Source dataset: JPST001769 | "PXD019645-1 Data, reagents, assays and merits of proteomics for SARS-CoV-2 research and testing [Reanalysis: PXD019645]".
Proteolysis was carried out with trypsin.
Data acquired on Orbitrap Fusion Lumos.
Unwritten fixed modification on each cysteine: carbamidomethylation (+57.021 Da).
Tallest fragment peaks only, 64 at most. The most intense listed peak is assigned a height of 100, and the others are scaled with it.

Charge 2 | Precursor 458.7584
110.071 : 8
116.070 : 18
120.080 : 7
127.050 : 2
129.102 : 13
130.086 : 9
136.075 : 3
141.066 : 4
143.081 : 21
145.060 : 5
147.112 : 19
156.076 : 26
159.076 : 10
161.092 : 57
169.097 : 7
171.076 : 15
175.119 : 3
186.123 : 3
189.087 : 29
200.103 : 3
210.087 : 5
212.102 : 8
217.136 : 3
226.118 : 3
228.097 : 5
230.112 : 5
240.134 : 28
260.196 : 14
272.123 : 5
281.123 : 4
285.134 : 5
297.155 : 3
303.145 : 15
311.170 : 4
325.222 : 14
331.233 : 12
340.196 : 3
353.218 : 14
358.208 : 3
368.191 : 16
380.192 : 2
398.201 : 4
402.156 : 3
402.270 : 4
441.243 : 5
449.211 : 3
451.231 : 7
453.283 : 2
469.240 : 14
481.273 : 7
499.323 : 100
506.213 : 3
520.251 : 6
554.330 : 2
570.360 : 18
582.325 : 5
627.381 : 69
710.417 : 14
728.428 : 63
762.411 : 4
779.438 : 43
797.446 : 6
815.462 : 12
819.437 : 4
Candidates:
* TSTGAPAAIK | high
PTMs: none
Mass error: -0.3 ppm
Marked peaks: y1 (147.112); y2 (260.196); y3 (331.233); y4 (402.270); y5 (499.323); y6 (570.360); y7 (627.381); y8 (728.428); y9 (815.462); b2 (189.087); y1-H2O (129.102); y1-NH3 (130.086); y8-H2O (710.417); y9-H2O (797.446); b2-H2O (171.076); b3-H2O (272.123); a2 (161.092); internal-TG-H2O (141.066); internal-AA (143.081); internal-TG (159.076); internal-AP (169.097); internal-TGA-H2O (212.102); internal-GAP (226.118); internal-TGA (230.112); internal-APA (240.134); internal-GAPA (297.155); internal-APAA (311.170); internal-PAAI (353.218)